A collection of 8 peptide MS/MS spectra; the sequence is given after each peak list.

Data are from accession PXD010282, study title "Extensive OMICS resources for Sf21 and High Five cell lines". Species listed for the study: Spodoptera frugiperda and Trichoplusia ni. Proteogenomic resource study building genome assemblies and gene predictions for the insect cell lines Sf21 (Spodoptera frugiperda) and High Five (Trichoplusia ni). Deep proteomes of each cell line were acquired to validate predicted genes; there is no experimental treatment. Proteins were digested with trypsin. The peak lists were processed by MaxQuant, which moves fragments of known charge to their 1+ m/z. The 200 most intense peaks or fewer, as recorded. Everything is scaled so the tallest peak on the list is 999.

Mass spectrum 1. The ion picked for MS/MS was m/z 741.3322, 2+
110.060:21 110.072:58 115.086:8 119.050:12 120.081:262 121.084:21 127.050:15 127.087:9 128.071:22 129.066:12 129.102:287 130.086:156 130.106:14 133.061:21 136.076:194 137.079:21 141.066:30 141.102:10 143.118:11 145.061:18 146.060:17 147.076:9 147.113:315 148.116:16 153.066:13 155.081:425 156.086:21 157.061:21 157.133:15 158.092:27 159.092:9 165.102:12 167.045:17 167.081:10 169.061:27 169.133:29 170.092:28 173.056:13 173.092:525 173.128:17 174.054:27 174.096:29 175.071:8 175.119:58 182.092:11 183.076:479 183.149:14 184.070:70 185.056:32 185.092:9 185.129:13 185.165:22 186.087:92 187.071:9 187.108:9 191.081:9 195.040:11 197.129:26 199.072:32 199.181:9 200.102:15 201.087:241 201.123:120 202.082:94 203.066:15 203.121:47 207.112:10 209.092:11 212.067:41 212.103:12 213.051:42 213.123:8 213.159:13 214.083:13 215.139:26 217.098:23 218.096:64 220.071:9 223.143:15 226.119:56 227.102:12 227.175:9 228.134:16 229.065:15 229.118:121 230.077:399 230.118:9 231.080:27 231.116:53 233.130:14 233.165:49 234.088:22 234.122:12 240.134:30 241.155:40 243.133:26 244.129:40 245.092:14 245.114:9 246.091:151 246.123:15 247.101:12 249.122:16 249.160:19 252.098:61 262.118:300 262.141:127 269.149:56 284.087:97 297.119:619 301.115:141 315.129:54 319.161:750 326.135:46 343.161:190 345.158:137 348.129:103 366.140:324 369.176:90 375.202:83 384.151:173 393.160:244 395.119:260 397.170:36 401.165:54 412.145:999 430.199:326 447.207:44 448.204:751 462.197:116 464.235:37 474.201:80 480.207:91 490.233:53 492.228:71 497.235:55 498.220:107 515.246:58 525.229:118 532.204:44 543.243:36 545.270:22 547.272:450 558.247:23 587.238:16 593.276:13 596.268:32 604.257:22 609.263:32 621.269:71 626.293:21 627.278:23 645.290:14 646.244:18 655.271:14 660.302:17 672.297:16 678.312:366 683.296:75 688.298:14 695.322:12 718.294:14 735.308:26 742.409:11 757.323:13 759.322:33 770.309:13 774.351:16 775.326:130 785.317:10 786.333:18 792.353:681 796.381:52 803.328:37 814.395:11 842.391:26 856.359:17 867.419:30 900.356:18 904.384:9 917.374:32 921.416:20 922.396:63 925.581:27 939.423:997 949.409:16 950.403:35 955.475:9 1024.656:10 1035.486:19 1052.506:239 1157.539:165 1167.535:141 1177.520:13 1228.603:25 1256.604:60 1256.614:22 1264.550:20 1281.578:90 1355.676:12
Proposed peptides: {"EANDLFNMVEGDK": "99%"}
Matched intensity: 69%
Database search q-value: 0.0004
Residues the ladder does not order: E1-A2
Labelled peaks:
F immonium 120.08
F immonium M+1 121.08
y1-18 129.10
y1-17 130.09
y1-18 M+1 130.11
internal-GD-28 145.06
y1 147.11
y1 M+1 148.12
internal-AN-28 158.09
internal-EG-18 169.06
internal-GD 173.06
a2 173.09
a2 M+1 174.10
b2-18 183.08
internal-AN 186.09
internal-EG 187.07
b2 201.09
internal-DL-28 201.12
internal-ND-28 202.08
internal-MV-28 203.12
internal-NM-28 218.10
internal-DL 229.12
internal-ND 230.08
internal-DL M+1 230.12
internal-ND M+1 231.08
internal-MV 231.12
internal-FN-28 234.12
y2-18 244.13
y2-17 245.11
internal-NM 246.09
internal-FN 262.12
y2 262.14
b3-18 297.12
internal-AND 301.12
b3 315.13
y3 319.16
internal-NDL 343.16
internal-NMV 345.16
internal-LFN 375.20
internal-FNM 393.16
internal-VEGD 401.17
b4-18 412.15
y4 448.20
internal-NMVE 474.20
internal-NDLF 490.23
internal-FNMV 492.23
a5 515.25
b5-18 525.23
b5 543.24
y5 547.27
y6-18 660.30
b6-18 672.30
y6 678.31
y7-18 774.35
y7-17 775.33
y7 792.35
b8-18 917.37
y8-18 921.42
y8-17 922.40
y8 939.42
y9-17 1035.49
y9 1052.51
y10 1167.54
y11-17 1264.55
y11 1281.58

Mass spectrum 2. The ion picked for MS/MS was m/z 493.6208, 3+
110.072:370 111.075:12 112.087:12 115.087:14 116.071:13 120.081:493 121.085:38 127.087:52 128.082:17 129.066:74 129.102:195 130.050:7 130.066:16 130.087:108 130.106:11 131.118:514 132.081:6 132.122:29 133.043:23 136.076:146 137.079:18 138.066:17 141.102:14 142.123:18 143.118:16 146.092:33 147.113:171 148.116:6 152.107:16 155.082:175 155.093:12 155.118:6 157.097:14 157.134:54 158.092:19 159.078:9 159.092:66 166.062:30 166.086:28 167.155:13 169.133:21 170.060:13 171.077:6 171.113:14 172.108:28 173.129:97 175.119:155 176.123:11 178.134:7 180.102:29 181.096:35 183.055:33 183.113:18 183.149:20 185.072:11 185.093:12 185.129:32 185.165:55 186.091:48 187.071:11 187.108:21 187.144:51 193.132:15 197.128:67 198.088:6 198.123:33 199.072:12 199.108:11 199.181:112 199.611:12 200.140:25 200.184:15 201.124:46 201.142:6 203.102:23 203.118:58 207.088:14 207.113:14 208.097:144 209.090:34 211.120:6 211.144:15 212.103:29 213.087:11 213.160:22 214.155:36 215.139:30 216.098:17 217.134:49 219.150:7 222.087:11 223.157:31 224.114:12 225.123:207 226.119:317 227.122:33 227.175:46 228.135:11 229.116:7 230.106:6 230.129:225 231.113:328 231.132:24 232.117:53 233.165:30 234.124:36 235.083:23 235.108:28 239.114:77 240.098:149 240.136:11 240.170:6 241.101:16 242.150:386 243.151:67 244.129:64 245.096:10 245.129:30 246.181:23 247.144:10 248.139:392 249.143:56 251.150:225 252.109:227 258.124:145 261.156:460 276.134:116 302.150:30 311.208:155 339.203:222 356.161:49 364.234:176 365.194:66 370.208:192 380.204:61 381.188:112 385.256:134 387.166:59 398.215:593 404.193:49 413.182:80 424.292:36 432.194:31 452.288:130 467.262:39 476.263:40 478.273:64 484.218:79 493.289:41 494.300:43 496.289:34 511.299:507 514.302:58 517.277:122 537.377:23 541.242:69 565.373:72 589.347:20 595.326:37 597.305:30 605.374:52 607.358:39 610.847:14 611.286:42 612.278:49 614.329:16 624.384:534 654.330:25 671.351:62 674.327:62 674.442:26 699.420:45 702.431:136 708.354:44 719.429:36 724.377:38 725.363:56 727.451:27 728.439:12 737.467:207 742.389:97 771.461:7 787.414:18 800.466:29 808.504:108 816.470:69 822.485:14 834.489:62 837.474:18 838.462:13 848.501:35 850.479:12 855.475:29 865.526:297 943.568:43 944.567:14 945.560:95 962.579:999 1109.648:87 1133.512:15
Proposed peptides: {"LQQFPGAIILHNK": "99%"}
Matched intensity: 64%
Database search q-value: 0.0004
Residues the ladder does not order: L1-Q2
Labelled peaks:
H immonium 110.07
H immonium M+1 111.08
F immonium 120.08
F immonium M+1 121.09
internal-PG-28 127.09
internal-GA 129.07
y1-18 129.10
y1-17 130.09
y1 147.11
y1 M+1 148.12
internal-PG 155.08
internal-AI-28 157.13
internal-AI 185.13
internal-II-28 199.18
y3^2 199.61
internal-II-28 M+1 200.18
a2 214.16
internal-FP-28 217.13
internal-LH-28 223.16
internal-HN-28 224.11
b2-17 225.12
internal-PGA 226.12
internal-PGA M+1 227.12
internal-II 227.18
b2 242.15
b2 M+1 243.15
y2-17 244.13
internal-FP 245.13
internal-QF-28 248.14
internal-QF-28 M+1 249.14
internal-LH 251.15
internal-HN 252.11
y2 261.16
internal-QF 276.13
internal-FPG 302.15
internal-PGAI 339.20
internal-ILH 364.23
internal-LHN 365.19
b3 370.21
y3-18 380.20
y3-17 381.19
y3 398.22
internal-QQF 404.19
internal-PGAII 452.29
y4-18 493.29
y4 511.30
b4 517.28
internal-PGAIIL 565.37
b5-17 597.31
y5-17 607.36
y11-17^2 610.85
b5 614.33
y5 624.38
b6-17 654.33
b6 671.35
b7-18 724.38
b7-17 725.36
y6 737.47
b7 742.39
y7 808.50
y8-17 848.50
b8 855.48
y8 865.53
y9-17 945.56
y9 962.58
y10 1109.65

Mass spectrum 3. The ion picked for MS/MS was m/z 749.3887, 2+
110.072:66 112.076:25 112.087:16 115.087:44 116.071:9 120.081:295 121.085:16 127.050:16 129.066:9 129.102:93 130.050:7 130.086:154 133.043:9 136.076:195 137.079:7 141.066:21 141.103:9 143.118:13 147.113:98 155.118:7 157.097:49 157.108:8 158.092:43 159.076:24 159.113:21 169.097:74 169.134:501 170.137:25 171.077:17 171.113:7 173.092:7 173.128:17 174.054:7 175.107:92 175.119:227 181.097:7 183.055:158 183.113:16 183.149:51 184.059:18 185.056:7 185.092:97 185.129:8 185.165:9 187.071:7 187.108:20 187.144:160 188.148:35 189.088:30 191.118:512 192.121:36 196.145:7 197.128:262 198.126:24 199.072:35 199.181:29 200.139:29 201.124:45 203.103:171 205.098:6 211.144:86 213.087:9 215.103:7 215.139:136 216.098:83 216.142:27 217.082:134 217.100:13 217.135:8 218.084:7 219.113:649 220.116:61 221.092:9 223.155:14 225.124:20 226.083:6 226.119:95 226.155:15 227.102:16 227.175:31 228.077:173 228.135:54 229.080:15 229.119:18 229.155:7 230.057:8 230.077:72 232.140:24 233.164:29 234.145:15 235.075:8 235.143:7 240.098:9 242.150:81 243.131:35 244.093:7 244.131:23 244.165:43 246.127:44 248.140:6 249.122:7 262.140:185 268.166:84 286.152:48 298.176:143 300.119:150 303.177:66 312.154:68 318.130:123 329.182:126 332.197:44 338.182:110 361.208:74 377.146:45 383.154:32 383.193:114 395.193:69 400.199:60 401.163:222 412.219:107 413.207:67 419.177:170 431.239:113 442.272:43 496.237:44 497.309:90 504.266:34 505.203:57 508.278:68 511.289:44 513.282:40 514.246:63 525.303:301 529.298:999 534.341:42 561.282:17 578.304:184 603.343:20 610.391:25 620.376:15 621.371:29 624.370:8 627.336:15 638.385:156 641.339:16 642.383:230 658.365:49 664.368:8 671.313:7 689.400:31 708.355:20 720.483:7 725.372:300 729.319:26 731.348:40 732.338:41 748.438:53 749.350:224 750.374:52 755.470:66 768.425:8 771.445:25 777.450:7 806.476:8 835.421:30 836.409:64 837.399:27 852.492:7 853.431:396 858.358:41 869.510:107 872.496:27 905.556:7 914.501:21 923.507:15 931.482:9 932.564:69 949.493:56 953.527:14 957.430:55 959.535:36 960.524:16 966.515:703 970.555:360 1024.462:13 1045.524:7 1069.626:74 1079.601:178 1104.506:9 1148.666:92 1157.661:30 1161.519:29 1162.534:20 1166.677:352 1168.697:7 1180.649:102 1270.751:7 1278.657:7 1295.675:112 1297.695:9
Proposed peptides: {"TTDTILQFFQQR": "99%"}
Matched intensity: 27%
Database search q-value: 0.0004
Residues the ladder does not order: none
Labelled peaks:
R-17 immonium 112.09
F immonium 120.08
F immonium M+1 121.09
y1-18 157.11
y1-17 158.09
a2 175.11
y1 175.12
b2-18 185.09
b2 203.10
y2-17 286.15
b3-18 300.12
y2 303.18
b3 318.13
b4-18 401.16
b4 419.18
y3 431.24
b5-18 514.25
y4-17 561.28
y4 578.30
b6-18 627.34
y5 725.37
y6-17 836.41
y6 853.43
y7-17 949.49
y7 966.52
y8 1079.60
y9 1180.65
y10-17 1278.66
y10 1295.68

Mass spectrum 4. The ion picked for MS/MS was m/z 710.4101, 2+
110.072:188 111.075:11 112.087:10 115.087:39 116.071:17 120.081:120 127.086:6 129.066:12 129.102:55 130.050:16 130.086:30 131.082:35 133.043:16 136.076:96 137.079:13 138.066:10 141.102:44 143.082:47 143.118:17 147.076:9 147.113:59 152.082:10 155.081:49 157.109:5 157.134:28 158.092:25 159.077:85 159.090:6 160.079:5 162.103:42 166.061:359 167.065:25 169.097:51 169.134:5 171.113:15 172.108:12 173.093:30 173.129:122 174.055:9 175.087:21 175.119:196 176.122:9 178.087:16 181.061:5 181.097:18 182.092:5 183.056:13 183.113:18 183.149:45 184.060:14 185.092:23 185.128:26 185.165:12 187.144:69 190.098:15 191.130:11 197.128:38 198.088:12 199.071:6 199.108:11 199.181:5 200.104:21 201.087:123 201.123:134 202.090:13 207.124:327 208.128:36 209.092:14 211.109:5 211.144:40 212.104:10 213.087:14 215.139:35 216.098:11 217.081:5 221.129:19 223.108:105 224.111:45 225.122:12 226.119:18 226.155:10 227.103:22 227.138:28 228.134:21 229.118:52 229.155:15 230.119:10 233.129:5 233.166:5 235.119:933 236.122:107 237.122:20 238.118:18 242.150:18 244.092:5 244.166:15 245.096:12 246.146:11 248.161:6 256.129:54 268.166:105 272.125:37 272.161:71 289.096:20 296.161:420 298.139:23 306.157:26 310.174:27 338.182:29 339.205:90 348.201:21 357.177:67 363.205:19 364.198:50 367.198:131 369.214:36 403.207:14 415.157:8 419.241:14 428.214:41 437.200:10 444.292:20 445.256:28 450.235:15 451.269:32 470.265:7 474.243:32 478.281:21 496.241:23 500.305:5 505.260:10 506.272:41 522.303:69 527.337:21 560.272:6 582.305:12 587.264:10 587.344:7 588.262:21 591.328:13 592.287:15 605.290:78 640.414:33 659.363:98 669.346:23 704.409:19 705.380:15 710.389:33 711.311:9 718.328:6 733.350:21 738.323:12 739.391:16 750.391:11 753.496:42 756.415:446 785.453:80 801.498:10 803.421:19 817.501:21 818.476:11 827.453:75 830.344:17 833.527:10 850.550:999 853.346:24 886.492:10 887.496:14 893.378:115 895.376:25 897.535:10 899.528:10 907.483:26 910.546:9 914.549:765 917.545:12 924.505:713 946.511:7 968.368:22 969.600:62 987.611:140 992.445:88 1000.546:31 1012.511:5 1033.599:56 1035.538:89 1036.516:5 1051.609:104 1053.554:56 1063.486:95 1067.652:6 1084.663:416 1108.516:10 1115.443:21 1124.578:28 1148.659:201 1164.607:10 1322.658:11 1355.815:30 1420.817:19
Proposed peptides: {"SAIPHPLIM[Oxidation]GVIR": "99%"}
Matched intensity: 30%
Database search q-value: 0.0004
Residues the ladder does not order: S1-A2, G10-I12
Labelled peaks:
H immonium 110.07
H immonium M+1 111.08
R-17 immonium 112.09
a2 131.08
y1-18 157.11
y1-17 158.09
b2 159.08
b2 M+1 160.08
y1 175.12
y1 M+1 176.12
a3 244.17
b3 272.16
b4 369.21
y4 444.29
a5 478.28
b5 506.27
y5 591.33
y6-64 640.41
y6 704.41
y7-64 753.50
y7 817.50
y8-64 850.55
y8 914.55
y9-64 987.61
y9 1051.61
y10-64 1084.66
y10 1148.66

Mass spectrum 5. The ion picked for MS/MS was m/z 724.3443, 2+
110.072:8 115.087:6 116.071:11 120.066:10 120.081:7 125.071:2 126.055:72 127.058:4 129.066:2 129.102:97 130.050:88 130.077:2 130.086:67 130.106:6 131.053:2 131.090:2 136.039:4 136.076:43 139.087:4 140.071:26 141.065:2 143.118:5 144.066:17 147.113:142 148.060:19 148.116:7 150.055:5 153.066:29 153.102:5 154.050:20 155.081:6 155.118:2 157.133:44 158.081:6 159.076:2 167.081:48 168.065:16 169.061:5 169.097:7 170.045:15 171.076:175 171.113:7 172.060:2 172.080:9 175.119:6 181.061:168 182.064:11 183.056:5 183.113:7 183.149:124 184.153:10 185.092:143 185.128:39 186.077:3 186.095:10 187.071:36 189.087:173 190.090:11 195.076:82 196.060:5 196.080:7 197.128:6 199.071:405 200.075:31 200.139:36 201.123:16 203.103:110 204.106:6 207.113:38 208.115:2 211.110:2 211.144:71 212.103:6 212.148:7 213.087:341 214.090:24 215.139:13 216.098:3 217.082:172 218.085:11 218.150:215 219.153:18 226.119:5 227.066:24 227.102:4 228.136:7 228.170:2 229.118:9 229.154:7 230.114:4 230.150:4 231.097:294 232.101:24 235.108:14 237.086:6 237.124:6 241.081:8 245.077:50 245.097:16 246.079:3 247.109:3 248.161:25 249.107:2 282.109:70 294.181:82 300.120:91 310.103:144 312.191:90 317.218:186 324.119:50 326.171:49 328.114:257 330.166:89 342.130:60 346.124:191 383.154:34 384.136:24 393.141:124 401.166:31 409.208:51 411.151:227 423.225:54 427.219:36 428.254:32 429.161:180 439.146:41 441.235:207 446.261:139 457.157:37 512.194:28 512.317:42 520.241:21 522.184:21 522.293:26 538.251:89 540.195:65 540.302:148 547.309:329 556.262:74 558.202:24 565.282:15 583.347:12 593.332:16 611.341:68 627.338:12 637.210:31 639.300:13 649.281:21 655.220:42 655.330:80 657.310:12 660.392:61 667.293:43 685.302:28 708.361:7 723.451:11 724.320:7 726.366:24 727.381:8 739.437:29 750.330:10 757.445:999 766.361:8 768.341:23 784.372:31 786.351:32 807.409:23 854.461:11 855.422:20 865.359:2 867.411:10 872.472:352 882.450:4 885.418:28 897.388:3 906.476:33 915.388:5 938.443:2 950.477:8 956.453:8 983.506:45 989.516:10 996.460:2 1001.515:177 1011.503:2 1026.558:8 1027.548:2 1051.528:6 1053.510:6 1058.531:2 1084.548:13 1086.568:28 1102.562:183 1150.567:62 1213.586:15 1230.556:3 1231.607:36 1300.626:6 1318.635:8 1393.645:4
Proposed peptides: {"ESETEDPITEVAK": "99%"}
Matched intensity: 67%
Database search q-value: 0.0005
Residues the ladder does not order: none
Labelled peaks:
y1-18 129.10
y1-17 130.09
y1-17 M+1 131.09
internal-VA-28 143.12
y1 147.11
y1 M+1 148.12
internal-VA 171.11
internal-PI-28 183.15
internal-PI-28 M+1 184.15
internal-DP-28 185.09
internal-DP-28 M+1 186.10
a2 189.09
a2 M+1 190.09
internal-IT-18 197.13
b2-18 199.07
b2-18 M+1 200.08
y2-18 200.14
y2-17 201.12
internal-ET-28 203.10
internal-ET-28 M+1 204.11
internal-PI 211.14
internal-PI M+1 212.15
internal-DP 213.09
internal-DP M+1 214.09
internal-IT 215.14
b2 217.08
b2 M+1 218.09
y2 218.15
y2 M+1 219.15
internal-ED-18 227.07
internal-EV 229.12
internal-ET 231.10
internal-ET M+1 232.10
internal-ED 245.08
internal-ED M+1 246.08
internal-PIT-18 294.18
internal-PIT 312.19
y3 317.22
internal-EDP-18 324.12
internal-DPI 326.17
b3-18 328.11
internal-TEV 330.17
internal-EDP 342.13
b3 346.12
internal-DPIT 427.22
y4-18 428.25
b4-18 429.16
internal-PITE 441.24
y4 446.26
internal-PITEV 540.30
y5 547.31
b5-18 558.20
internal-PITEVA 611.34
y6 660.39
y7-18 739.44
y7 757.45
y8-18 854.46
y8 872.47
y9-18 983.51
y9 1001.52
y10-18 1084.55
y10 1102.56
y11-18 1213.59
y11 1231.61
y12-18 1300.63
y12 1318.64

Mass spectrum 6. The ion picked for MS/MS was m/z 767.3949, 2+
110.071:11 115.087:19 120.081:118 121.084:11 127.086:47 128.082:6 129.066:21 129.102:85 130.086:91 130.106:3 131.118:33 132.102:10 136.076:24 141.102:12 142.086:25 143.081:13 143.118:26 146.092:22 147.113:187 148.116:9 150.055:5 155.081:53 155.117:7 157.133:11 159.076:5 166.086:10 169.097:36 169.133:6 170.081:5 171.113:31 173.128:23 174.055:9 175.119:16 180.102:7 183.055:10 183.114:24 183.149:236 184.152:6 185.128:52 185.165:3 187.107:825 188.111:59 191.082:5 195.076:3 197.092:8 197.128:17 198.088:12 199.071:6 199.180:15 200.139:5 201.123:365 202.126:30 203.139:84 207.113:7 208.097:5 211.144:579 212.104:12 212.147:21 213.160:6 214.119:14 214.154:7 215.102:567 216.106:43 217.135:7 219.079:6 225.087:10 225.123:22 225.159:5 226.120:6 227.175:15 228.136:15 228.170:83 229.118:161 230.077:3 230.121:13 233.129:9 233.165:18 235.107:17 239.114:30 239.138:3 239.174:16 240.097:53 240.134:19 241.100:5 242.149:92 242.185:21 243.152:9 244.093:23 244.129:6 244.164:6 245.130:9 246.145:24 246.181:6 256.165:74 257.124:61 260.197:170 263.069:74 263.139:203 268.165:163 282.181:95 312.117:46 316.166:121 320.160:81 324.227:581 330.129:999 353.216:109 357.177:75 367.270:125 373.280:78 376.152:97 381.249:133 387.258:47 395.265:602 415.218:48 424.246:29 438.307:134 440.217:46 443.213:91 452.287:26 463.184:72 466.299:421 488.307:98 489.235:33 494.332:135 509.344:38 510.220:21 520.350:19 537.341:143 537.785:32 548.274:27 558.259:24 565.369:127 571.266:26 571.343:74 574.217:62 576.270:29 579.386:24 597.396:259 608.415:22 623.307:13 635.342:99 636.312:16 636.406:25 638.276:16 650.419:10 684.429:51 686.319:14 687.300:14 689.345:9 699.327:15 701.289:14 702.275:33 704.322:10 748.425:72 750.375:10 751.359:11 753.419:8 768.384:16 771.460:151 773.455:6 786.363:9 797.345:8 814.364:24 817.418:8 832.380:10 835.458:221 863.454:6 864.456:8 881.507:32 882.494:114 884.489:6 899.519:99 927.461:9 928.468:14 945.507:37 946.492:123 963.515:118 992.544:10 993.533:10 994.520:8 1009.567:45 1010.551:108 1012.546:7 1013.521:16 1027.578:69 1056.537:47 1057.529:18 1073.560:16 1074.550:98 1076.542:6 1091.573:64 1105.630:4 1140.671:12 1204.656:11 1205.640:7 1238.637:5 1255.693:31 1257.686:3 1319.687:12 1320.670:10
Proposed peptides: {"DVDLQQSIM[Oxidation]DILK": "99%"}
Matched intensity: 40%
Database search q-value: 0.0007
Residues the ladder does not order: D1-V2
Labelled peaks:
y1-18 129.10
y1-17 130.09
y1-18 M+1 130.11
y1 147.11
y1 M+1 148.12
a2 187.11
a2 M+1 188.11
b2-18 197.09
b2 215.10
b2 M+1 216.11
y2-18 242.19
y2 260.20
b3-18 312.12
b3 330.13
internal-DLQ 357.18
y3 373.28
internal-IM[Oxidation]D 376.15
a4 415.22
b4 443.21
internal-SIM[Oxidation]D 463.18
y4 488.31
internal-IM[Oxidation]DI 489.24
b5 571.27
y5-64 571.34
y5 635.34
y6-64 684.43
b6 699.33
y6 748.43
y7-64 771.46
b7 786.36
y7 835.46
y8-64 899.52
y8-18 945.51
y8-17 946.49
y8 963.52
y9-64 1027.58
y9-18 1073.56
y9-17 1074.55
y9 1091.57
y10 1204.66
y11-64 1255.69
y11 1319.69

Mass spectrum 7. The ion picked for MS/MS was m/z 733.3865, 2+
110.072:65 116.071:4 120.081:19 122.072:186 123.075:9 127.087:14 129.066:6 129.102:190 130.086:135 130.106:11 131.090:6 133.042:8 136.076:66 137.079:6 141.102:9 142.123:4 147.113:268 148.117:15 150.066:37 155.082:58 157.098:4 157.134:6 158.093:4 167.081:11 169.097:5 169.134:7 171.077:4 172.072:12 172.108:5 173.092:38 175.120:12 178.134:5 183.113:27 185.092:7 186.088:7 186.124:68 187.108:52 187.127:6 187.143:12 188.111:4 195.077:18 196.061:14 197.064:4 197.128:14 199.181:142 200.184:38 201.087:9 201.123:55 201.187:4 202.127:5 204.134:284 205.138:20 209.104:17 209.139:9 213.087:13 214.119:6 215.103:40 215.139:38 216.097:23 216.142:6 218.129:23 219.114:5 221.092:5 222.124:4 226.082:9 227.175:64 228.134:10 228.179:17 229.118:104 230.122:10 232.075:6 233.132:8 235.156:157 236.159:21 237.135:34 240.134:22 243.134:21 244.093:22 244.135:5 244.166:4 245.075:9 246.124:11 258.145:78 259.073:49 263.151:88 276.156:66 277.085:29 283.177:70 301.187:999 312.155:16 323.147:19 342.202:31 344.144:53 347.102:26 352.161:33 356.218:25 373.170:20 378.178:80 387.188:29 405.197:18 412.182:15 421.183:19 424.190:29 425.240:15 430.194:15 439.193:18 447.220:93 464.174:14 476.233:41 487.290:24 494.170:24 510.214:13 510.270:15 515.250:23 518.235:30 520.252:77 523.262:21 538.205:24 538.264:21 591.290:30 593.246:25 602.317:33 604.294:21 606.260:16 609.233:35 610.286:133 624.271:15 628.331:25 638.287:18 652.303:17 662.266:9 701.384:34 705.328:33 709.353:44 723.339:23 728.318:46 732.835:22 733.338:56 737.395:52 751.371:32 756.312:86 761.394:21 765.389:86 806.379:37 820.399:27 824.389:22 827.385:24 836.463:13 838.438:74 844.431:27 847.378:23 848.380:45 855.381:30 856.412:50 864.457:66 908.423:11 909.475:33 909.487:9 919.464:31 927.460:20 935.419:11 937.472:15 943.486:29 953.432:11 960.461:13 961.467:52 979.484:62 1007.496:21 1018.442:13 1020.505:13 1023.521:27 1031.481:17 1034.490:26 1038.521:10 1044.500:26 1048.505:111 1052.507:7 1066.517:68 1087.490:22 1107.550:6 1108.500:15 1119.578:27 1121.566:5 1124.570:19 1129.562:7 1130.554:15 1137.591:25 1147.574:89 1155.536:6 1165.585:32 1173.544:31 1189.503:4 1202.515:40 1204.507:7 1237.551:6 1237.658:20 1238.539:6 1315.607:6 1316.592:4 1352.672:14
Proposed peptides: {"LDLTNAHVDSVPGK": "99%"}
Matched intensity: 51%
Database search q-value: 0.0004
Residues the ladder does not order: none
Labelled peaks:
H immonium 110.07
internal-PG-28 127.09
y1-18 129.10
y1-17 130.09
y1-18 M+1 130.11
y1-17 M+1 131.09
y1 147.11
y1 M+1 148.12
internal-PG 155.08
internal-NA-28 158.09
internal-VP-28 169.13
internal-NA 186.09
y2-18 186.12
y2-17 187.11
y2-18 M+1 187.13
internal-LT-28 187.14
y2-17 M+1 188.11
internal-VP 197.13
a2 201.12
a2 M+1 202.13
y2 204.13
y2 M+1 205.14
internal-AH 209.10
internal-HV-28 209.14
internal-VD 215.10
internal-LT 215.14
internal-TN 216.10
internal-LT M+1 216.14
b2 229.12
b2 M+1 230.12
internal-HV 237.14
y3-18 283.18
y3 301.19
internal-NAH 323.15
b3 342.20
internal-HVD 352.16
b4-18 425.24
internal-HVDS 439.19
y5 487.29
y6 602.32
b6 628.33
y7 701.38
a7 737.40
b7 765.39
a8 836.46
y8 838.44
b8 864.46
y9 909.48
b9-18 961.47
b9 979.48
y10 1023.52
a10 1038.52
b10-18 1048.51
b10 1066.52
y11-17 1107.55
y11 1124.57
a11 1137.59
b11-18 1147.57
b11 1165.59
y12 1237.66
y13 1352.67

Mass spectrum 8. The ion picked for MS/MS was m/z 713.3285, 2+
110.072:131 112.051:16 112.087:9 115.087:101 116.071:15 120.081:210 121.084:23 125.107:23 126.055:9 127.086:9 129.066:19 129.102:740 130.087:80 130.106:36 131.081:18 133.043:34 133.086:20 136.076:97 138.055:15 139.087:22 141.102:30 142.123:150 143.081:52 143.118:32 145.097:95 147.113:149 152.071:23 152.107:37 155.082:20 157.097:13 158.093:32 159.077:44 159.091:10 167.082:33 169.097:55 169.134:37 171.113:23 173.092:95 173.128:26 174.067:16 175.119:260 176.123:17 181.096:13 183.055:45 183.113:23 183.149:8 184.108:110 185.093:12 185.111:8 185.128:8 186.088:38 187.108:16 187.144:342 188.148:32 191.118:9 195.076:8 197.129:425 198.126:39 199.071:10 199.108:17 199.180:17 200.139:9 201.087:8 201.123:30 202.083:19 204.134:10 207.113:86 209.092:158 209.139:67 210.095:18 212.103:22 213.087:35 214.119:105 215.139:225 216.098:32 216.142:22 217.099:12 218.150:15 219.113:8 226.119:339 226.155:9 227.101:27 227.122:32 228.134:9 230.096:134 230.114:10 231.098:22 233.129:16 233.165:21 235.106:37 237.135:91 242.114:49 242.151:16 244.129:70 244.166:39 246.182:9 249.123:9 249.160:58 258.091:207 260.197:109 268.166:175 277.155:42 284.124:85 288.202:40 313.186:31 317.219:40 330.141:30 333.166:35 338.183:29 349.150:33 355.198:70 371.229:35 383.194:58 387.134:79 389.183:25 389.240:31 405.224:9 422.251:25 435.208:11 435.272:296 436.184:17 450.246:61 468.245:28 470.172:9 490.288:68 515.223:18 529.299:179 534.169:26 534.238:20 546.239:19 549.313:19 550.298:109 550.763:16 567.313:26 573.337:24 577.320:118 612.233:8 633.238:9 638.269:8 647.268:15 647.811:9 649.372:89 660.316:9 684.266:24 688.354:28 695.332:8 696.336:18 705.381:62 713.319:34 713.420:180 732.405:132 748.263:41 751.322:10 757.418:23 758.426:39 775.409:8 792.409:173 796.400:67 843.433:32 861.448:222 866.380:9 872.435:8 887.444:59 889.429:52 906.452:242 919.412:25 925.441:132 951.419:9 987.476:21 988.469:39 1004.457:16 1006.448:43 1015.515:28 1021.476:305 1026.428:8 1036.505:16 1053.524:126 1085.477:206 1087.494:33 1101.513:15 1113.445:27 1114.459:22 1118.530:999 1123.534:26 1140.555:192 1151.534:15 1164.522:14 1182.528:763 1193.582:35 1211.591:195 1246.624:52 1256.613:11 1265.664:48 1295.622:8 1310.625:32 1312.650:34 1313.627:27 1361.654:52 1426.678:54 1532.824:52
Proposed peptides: {"DKPC[Carbamidomethyl]EM[Oxidation]VDFIR": "99%"}
Matched intensity: 35%
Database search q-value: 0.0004
Residues the ladder does not order: none
Labelled peaks:
R-17 immonium 112.09
F immonium 120.08
F immonium M+1 121.08
C(cam) immonium 133.04
y1-17 158.09
y1 175.12
y1 M+1 176.12
b2-18 226.12
b2-17 227.10
b2-18 M+1 227.12
b2 244.13
y2 288.20
a3 313.19
internal-PC[Carbamidomethyl]E 387.13
y3 435.27
internal-PC[Carbamidomethyl]EM[Oxidation] 534.17
y8-18^2 534.24
y4 550.30
internal-PC[Carbamidomethyl]EM[Oxidation]V 633.24
y5 649.37
y6-64 732.41
internal-PC[Carbamidomethyl]EM[Oxidation]VD 748.26
y6 796.40
y7-64 861.45
y7 925.44
y8-64 1021.48
y8 1085.48
y9-64 1118.53
y9-18 1164.52
y9 1182.53
y10-64 1246.62
y10 1310.63